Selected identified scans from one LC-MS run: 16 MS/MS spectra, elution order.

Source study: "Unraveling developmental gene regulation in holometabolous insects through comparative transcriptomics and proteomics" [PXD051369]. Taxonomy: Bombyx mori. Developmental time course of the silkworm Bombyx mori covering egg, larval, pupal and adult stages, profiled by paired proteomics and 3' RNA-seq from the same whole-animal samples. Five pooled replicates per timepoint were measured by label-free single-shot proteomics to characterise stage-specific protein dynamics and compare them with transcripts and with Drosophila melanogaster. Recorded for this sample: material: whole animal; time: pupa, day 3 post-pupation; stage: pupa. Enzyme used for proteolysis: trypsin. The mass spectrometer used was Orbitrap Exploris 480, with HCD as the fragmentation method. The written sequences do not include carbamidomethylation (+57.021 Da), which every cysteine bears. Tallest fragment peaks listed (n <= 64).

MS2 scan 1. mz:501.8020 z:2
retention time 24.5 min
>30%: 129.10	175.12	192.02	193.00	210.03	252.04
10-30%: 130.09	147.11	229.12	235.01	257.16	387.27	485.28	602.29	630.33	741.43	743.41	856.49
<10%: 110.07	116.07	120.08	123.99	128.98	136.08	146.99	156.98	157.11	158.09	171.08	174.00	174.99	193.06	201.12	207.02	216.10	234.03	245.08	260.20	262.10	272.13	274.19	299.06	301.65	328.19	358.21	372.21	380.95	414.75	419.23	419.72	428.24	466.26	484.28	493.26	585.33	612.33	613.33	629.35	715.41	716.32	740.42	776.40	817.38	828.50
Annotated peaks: y1 147.11, y2 260.20, b5 630.33, b6 743.41, b6(2+) 372.21, b7 856.49, y1-18 129.10, y1-17 130.09, a6 715.41, a7 828.50
Best candidate: KRDTELLK
Confidence in the match: 90%

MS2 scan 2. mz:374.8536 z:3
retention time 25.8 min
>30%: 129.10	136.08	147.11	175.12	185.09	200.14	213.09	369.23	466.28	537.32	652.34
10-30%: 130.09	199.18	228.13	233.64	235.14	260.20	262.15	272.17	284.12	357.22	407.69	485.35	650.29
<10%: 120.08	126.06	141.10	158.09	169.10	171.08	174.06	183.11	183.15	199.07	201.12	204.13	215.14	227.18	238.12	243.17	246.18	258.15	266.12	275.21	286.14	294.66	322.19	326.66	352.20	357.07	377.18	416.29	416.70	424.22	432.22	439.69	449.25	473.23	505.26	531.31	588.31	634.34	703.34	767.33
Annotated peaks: y1 175.12, y2 262.15, y3 377.18, y5(2+) 326.66, y6 767.33, b2 227.18, y1-17 158.09, y5-64 588.31, y5-64(2+) 294.66, y6-64 703.34, y7-18(2+) 439.69, a2 199.18
Best candidate: LLEDM(ox)KDSR
Confidence in the match: 90%

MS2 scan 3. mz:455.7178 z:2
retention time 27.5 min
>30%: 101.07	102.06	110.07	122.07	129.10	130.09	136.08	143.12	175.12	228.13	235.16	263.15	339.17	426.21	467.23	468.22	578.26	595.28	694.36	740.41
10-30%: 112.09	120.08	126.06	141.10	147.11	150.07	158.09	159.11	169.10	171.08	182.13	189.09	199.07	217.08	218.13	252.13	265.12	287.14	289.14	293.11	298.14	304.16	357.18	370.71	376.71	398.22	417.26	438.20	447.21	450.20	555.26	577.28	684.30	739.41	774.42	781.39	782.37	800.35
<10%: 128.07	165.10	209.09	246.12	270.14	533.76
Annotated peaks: y1 175.12, y2 304.16, y3 467.23, y4 595.28, y5 694.36, y6 781.39, b2 217.08, y1-17 158.09, y2-17 287.14, y3-17 450.20, y4-18 577.28, y4-17 578.26, y4-18(2+) 289.14, y5-17(2+) 339.17, b2-18 199.07, a1 102.06, a2 189.09, VQ internal 228.13, YE-28 internal 265.12, YE internal 293.11, Imm-Q 101.07, Imm-R-17 112.09, Imm-Y 136.08
Best candidate: ESVQYER
Confidence in the match: 99%

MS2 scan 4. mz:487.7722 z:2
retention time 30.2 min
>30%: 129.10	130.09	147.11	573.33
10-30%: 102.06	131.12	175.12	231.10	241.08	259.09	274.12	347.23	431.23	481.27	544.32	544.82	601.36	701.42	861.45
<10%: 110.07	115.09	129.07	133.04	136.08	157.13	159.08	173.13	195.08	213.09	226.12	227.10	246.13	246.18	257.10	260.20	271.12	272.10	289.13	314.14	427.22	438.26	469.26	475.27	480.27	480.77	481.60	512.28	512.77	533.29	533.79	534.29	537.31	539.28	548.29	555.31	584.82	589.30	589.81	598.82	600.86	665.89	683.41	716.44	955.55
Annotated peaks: y1 147.11, y2 260.20, y3 347.23, y5 573.33, y6 701.42, y7 861.45, y7(2+) 431.23, b2 274.12, y1-18 129.10, y1-17 130.09, y5-18 555.31, y6-18 683.41, a2 246.13, PES internal 314.14, PESL internal 427.22, Imm-E 102.06, Imm-C(cam) 133.04
Best candidate: LCKPESLK
Confidence in the match: 99%

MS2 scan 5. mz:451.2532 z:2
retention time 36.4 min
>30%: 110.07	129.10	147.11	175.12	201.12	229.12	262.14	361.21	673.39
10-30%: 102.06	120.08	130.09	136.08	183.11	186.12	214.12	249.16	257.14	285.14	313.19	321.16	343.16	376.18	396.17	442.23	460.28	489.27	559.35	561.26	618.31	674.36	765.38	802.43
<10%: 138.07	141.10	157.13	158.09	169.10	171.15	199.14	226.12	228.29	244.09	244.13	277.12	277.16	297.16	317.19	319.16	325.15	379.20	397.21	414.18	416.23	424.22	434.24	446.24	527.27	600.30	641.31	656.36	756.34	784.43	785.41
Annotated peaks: y1 147.11, y2 262.14, y3 361.21, y4 460.28, y5 559.35, y6 673.39, y7 802.43, b2 229.12, b3 343.16, b4 442.23, y1-18 129.10, y1-17 130.09, y2-18 244.13, y6-17 656.36, y7-18 784.43, y7-17 785.41, b3-18 325.15, b4-18 424.22, a2 201.12, VV-28 internal 171.15, NV-28 internal 186.12, VV internal 199.14, NV internal 214.12, EN internal 244.09, NVV internal 313.19, Imm-E 102.06
Best candidate: VENVVVDK
Confidence in the match: 99%
Apparently also in the isolation window: HFELGGDK, charge 2, m/z 451.72; its peaks: b2 285.14, y3 319.16, y4 376.18, b3 414.18, y5 489.27, b4 527.27, y6 618.31, b7 756.34, y7 765.38

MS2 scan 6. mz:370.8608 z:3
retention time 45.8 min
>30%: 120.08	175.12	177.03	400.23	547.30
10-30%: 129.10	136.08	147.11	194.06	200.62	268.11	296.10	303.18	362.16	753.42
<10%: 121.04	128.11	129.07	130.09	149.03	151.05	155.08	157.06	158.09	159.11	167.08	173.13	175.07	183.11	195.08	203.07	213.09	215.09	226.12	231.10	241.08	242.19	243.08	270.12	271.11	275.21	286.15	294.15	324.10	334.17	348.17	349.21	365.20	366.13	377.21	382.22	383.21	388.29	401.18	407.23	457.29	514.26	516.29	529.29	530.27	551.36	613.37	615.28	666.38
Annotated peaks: y1 147.11, y2 275.21, y3 388.29, y4 551.36, y5 666.38, y6 753.42, y6(2+) 377.21, y1-18 129.10, y1-17 130.09, b2-18 241.08, a2 231.10, Imm-Y 136.08
Best candidate: EEVSDYLKK
Confidence in the match: 90%

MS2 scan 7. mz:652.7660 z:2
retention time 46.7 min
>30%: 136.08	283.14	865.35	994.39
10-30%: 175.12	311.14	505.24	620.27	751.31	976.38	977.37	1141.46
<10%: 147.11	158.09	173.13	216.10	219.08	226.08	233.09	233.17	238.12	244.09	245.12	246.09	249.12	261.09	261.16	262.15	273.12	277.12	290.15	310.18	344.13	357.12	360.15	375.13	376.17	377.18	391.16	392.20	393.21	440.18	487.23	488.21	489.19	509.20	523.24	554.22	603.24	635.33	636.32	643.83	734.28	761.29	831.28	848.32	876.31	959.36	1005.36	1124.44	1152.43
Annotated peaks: y1 175.12, y2 290.15, y3 377.18, y4 505.24, y5 620.27, y6 751.31, y7 865.35, y8 994.39, y9 1141.46, b2 311.14, b3 440.18, b4 554.22, y1-17 158.09, y2-17 273.12, y3-17 360.15, y4-18 487.23, y4-17 488.21, y5-17 603.24, y6-17 734.28, y7-17 848.32, y8-18 976.38, y8-17 977.37, y8-17(2+) 489.19, y9-17 1124.44, a2 283.14, QS internal 216.10, EN-18 internal 226.08, EN internal 244.09, NM internal 246.09, FE-28 internal 249.12, FE internal 277.12, ENM-18 internal 357.12, ENM internal 375.13, FEN internal 391.16, Imm-Y 136.08
Best candidate: YFENMDQSDR
Confidence in the match: 99%

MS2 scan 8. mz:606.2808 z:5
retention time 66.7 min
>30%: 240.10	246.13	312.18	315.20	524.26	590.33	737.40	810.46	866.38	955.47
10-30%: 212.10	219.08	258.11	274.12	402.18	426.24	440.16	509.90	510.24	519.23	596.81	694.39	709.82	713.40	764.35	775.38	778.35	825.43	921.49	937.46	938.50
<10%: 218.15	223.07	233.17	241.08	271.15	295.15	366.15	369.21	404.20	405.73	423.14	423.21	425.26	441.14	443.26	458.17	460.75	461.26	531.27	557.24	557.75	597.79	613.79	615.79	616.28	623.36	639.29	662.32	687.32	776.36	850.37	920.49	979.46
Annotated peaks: y2 312.18, y4 524.26, y5 639.29, y9(2+) 557.24, y10(2+) 613.79, y11(2+) 687.32, b2 271.15, b4 531.27, b7 866.38, b8 979.46, b10(2+) 615.79, b12(2+) 709.82, b13(2+) 778.35, b13(3+) 519.23
Best candidate: NRPYYGDLHNMGHVFISYSHDPDHR
Confidence in the match: 99%

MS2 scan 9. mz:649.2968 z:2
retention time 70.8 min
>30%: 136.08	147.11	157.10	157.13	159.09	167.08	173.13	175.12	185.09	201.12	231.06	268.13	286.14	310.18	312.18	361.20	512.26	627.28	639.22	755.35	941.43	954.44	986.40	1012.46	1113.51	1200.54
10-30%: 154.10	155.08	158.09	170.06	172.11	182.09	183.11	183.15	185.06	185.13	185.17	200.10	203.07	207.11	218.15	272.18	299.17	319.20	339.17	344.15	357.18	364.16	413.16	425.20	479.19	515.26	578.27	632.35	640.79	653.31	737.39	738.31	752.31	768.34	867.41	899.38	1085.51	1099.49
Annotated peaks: y1 147.11, y2 310.18, y3 425.20, y6 768.34, y7 867.41, y8 954.44, b2 231.06, b3 344.15, b4-18 413.16, a2 203.07, precursor-17(2+) 640.79, Imm-Y 136.08
Best candidate: DDLSVDVEDYK
Confidence in the match: 99%

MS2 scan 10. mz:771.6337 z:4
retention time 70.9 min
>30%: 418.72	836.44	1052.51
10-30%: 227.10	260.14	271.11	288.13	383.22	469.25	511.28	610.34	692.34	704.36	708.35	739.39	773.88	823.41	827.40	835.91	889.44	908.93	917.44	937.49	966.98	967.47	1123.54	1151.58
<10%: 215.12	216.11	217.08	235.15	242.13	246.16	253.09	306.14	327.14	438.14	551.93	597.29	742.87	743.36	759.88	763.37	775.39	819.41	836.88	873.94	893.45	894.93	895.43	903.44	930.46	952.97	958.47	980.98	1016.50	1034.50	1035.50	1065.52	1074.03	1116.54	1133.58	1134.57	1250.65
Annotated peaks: y2 246.16, y3 383.22, y4 511.28, y5 610.34, y6 739.39, y7 836.44, y7(2+) 418.72, y8 937.49, y8(2+) 469.25, y9 1052.51, y10 1151.58, y11 1250.65, b2 288.13, b13(2+) 743.36, b15(2+) 835.91, b16(2+) 917.44, b17(2+) 966.98, b18(2+) 1016.50, b19(2+) 1074.03, y7-17 819.41, y9-18 1034.50, y9-17 1035.50, y10-18 1133.58, b3-18 327.14, b14-17(2+) 763.37, b15-17(2+) 827.40, b16-17(2+) 908.93, b17-17(2+) 958.47, b19-17(2+) 1065.52, a2 260.14, DT internal 217.08, PE internal 227.10, HD internal 253.09, b17(2+)+i 967.47
Best candidate: WTGPQAHIQLTHDGQYVVDTPEVQHAR
Confidence in the match: 99%

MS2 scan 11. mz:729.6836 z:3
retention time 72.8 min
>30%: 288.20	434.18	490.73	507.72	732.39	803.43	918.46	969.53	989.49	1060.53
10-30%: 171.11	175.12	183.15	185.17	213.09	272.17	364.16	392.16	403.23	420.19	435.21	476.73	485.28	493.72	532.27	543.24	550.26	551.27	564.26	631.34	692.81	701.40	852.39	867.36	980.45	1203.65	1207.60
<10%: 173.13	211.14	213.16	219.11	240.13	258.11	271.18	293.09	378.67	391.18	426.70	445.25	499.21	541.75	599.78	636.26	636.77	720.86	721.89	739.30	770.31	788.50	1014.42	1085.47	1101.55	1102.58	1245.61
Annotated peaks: y1 175.12, y2 288.20, y3 403.23, y4 532.27, y5 631.34, y6 732.39, y7 803.43, y8 918.46, y9 989.49, y10 1060.53, y11 1207.60, b2 211.14, b8(2+) 391.18, b9 852.39, b9(2+) 426.70, b10 980.45, b10(2+) 490.73, b11(2+) 564.26, b12(2+) 599.78, b14(2+) 692.81, y2-17 271.18, a2 183.15, PD internal 213.09, FA internal 219.11, AAD internal 258.11
Best candidate: LPDGSSHSAQFAADATVEDLR
Confidence in the match: 99%

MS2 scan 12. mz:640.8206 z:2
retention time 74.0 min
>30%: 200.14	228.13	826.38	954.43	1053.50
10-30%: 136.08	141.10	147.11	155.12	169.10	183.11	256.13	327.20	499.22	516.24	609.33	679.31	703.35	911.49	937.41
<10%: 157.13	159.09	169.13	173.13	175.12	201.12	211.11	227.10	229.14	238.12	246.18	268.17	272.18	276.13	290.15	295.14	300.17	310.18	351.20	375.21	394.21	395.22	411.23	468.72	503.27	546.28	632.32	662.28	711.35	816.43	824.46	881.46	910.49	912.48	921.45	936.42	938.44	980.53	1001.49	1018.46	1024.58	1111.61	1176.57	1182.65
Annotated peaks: y2 290.15, y4 516.24, y5 679.31, y6 826.38, y7 954.43, y8 1053.50, b2 228.13, b3 327.20, y4-17 499.22, y5-17 662.28, y7-18 936.42, y7-17 937.41, y7-18(2+) 468.72, b2-17 211.11, b3-17 310.18, a2 200.14, PE internal 227.10, QF internal 276.13, VQF internal 375.21, Imm-Y 136.08, b2+i 229.14
Best candidate: NIVQFYPERD
Confidence in the match: 99%

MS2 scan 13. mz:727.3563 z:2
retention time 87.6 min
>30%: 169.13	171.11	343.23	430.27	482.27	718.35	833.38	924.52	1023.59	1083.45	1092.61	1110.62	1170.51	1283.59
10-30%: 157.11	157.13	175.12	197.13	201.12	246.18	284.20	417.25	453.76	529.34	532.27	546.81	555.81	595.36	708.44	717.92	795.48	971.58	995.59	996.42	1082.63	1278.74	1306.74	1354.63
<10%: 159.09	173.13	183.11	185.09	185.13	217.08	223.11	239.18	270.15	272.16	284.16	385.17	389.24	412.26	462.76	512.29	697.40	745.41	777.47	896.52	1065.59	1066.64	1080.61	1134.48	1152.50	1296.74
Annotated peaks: y1 175.12, y3 417.25, y4 532.27, y5 718.35, y6 833.38, y9 1170.51, y10 1283.59, y11 1354.63, b2 171.11, b3 284.20, y1-18 157.11, y9-18 1152.50, ALS internal 272.16, Imm-W 159.09
Best candidate: VALSSYDWDLER
Confidence in the match: 99%
Apparently also in the isolation window: RPIDLISEVSPVK, charge 2, m/z 726.93; its peaks: y2 246.18, y3 343.23, y4 430.27, b4 482.27, y5 529.34, b5 595.36, b6 708.44, y7 745.41, b7 795.48, b8 924.52, y9 971.58, b9 1023.59, b10 1110.62, y12 1296.74, b12 1306.74

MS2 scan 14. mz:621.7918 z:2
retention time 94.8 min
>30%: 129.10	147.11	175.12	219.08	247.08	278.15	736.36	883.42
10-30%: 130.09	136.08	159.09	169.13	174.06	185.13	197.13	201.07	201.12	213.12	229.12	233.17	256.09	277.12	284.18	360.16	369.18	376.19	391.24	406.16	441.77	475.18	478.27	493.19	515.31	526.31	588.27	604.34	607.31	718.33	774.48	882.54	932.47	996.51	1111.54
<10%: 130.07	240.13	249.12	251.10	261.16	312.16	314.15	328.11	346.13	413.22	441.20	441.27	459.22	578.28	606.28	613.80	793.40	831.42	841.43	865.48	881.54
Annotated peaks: y1 147.11, y2 278.15, y3 391.24, y4 478.27, y5 607.31, y6 736.36, y7 883.42, y8 996.51, y9 1111.54, b2 247.08, b3 360.16, y1-18 129.10, y1-17 130.09, a2 219.08, SI internal 201.12, DI internal 229.12, IF-28 internal 233.17, FE-28 internal 249.12, IF internal 261.16, FE internal 277.12, EES-18 internal 328.11, EES internal 346.13, DIF internal 376.19, FEE internal 406.16, FEES internal 493.19
Best candidate: MDIFEESIMK
Confidence in the match: 99%

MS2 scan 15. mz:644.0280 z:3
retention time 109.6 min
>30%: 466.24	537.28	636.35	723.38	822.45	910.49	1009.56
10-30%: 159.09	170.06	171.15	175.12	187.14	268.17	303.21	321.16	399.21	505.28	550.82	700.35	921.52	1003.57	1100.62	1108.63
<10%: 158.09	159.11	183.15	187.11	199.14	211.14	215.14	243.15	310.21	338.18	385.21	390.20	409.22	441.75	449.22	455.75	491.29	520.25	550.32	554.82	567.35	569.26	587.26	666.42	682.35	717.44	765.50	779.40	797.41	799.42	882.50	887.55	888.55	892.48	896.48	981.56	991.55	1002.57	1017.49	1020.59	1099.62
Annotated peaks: y1 175.12, y2 338.18, y3 409.22, y4 466.24, y5 537.28, y6 636.35, y7 723.38, y8 822.45, y9 921.52, y10 1020.59, b5 587.26, b6 700.35, b7 797.41, b7(2+) 399.21, b8 910.49, b8(2+) 455.75, b9 1009.56, b9(2+) 505.28, b10 1108.63, b10(2+) 554.82, y1-17 158.09, y2-17 321.16, y4-17 449.22, y5-17 520.25, y10-18 1002.57, b5-18 569.26, b6-18 682.35, b7-18 779.40, b7-18(2+) 390.20, b8-18 892.48, b9-18 991.55, a8 882.50, a9 981.56, VS-28 internal 159.11, VV-28 internal 171.15, LP-28 internal 183.15, VS internal 187.11, VV internal 199.14, LP internal 211.14, PLV internal 310.21
Best candidate: EDVKDLPLVVVSVAGAYR
Confidence in the match: 99%

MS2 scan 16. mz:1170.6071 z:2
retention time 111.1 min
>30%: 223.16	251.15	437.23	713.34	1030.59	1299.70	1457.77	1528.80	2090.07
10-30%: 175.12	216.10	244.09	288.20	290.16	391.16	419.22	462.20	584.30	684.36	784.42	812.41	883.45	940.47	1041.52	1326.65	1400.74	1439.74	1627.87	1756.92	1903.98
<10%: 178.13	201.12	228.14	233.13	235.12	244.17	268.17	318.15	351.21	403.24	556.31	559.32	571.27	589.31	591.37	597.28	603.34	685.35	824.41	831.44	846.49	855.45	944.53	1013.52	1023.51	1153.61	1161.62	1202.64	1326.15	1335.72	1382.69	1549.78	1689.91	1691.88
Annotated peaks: y1 175.12, y2 288.20, y5 559.32, y10 1030.59, y12 1202.64, y13 1299.70, y14 1400.74, y15 1457.77, y16 1528.80, y17 1627.87, y18 1756.92, y19 1903.98, y20 2090.07, b2 251.15, b3 437.23, b4 584.30, b5 713.34, b6 812.41, b7 883.45, b8 940.47, b9 1041.52, b3-18 419.22, b9-18 1023.51, a2 223.16, a4 556.31, a5 685.35, a6 784.42, a7 855.45, a9 1013.52, SL internal 201.12, VAG internal 228.14, GDA internal 244.09
Best candidate: HIWFEVAGTPGDASSLLAAELR
Confidence in the match: 99%
Apparently also in the isolation window: YPGLTVLLSVGGDADTEEPEKYNLLLESQQAR, charge 3, m/z 1169.27; its peaks: b3 318.15, y5 589.31, y7 831.44, y8 944.53